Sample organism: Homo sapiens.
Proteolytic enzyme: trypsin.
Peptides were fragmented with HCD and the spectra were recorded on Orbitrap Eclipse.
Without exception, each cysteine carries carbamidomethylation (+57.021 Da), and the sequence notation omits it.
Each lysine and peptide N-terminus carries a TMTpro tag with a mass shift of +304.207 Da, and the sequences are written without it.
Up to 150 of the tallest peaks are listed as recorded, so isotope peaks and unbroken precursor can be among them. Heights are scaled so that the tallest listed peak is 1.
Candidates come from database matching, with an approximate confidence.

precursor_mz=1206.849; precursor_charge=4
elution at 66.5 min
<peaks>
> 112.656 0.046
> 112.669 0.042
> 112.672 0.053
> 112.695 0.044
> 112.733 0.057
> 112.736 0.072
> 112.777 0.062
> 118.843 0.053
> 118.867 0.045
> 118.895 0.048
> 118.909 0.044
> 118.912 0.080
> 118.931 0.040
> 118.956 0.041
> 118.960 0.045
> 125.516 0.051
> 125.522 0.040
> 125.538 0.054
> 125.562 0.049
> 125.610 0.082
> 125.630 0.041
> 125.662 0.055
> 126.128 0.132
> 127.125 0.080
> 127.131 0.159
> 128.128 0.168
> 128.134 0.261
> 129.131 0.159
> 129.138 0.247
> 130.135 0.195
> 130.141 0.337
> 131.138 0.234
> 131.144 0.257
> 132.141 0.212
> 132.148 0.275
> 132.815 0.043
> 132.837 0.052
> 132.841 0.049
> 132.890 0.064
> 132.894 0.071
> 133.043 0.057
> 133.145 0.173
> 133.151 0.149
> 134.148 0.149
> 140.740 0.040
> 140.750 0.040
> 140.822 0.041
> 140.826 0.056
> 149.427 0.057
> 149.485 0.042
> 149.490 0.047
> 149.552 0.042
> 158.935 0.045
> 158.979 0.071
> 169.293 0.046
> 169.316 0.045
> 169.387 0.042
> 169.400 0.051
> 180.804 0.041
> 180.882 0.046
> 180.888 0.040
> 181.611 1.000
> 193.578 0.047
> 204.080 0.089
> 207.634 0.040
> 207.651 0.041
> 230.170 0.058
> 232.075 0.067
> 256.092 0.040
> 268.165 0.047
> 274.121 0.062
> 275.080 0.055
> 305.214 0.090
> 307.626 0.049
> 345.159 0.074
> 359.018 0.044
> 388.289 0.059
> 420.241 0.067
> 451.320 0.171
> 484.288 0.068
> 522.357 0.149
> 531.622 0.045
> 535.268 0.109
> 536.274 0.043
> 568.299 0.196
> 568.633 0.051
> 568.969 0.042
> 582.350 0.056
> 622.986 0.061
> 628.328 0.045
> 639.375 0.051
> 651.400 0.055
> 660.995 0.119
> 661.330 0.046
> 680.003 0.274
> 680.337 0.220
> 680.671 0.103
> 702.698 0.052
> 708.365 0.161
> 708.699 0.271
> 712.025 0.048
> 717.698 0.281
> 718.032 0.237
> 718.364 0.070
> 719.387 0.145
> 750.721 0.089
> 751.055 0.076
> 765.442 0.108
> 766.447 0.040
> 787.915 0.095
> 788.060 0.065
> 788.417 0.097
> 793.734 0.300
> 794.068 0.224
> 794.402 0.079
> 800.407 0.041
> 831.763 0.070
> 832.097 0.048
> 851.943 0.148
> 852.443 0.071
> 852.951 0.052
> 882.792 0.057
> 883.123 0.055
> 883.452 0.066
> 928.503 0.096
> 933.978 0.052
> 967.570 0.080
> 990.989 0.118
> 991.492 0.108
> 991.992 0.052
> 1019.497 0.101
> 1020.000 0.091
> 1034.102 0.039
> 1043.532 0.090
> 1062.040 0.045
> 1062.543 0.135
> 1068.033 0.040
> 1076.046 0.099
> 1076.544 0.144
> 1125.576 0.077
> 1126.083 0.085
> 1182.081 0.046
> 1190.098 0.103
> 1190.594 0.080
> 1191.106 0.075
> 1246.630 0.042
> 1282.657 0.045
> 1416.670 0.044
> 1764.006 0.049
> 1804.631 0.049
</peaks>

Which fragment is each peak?
451.320 = y1 +K | 522.357 = y2 +A | 651.400 = y3 +E | 765.442 = y4 +N | 928.503 = y5 +Y | 1043.532 = y6 +D | 420.241 = b1 +D | 535.268 = b2 +D | 967.570 = b3 +K | 484.288 = b3²⁺ | 582.350 = b5²⁺ +PV | 639.375 = b6²⁺ +N | 719.387 = b7²⁺ +C | 787.915 = b8²⁺ +H | 851.943 = b9²⁺ +Q | 568.299 = b9³⁺ | 990.989 = b11²⁺ +YD | 660.995 = b11³⁺ | 1019.497 = b12²⁺ +G | 680.003 = b12³⁺ | 1076.046 = b13²⁺ +L | 717.698 = b13³⁺ | 1125.576 = b14²⁺ +V | 750.721 = b14³⁺ | 1190.098 = b15²⁺ +E | 793.734 = b15³⁺ | 1246.630 = b16²⁺ +L | 345.159 = ICA internal | 133.043 = imm. C(cam) | 305.214 = whole tag | 126.128 = reporter | 127.125 = reporter | 127.131 = reporter | 128.128 = reporter | 128.134 = reporter | 129.131 = reporter | 129.138 = reporter | 130.135 = reporter | 130.141 = reporter | 131.138 = reporter | 131.144 = reporter | 132.141 = reporter | 132.148 = reporter | 133.145 = reporter | 133.151 = reporter | 134.148 = reporter | 536.274 = b2 isotope | 568.633 = b9³⁺ isotope | 568.969 = b9³⁺ 2nd isotope | 661.330 = b11³⁺ isotope | 680.337 = b12³⁺ isotope | 680.671 = b12³⁺ 2nd isotope | 718.032 = b13³⁺ isotope | 718.364 = b13³⁺ 2nd isotope | 751.055 = b14³⁺ isotope | 766.447 = y4 isotope | 788.417 = b8²⁺ isotope | 794.068 = b15³⁺ isotope | 794.402 = b15³⁺ 2nd isotope | 852.443 = b9²⁺ isotope | 852.951 = b9²⁺ 2nd isotope | 991.492 = b11²⁺ isotope | 991.992 = b11²⁺ 2nd isotope | 1020.000 = b12²⁺ isotope | 1076.544 = b13²⁺ isotope | 1126.083 = b14²⁺ isotope | 1190.594 = b15²⁺ isotope | 1191.106 = b15²⁺ 2nd isotope

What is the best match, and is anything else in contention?
DDKPVNCHQYDGLVELATICALCNDSALDYNEAK
Confidence in the match: almost certain

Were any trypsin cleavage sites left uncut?
Missed cleavages: none.

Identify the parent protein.
Sarcoplasmic/endoplasmic reticulum calcium ATPase 2 (ATP2A2, P16615), residues 398 to 431.

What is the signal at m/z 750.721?
Ion b14³⁺ is the peak at m/z 750.721: the first 14 residues (DDKPVNCHQYDGLV), charge 3+.

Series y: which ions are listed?
y1, y2, y3, y4, y5 and y6.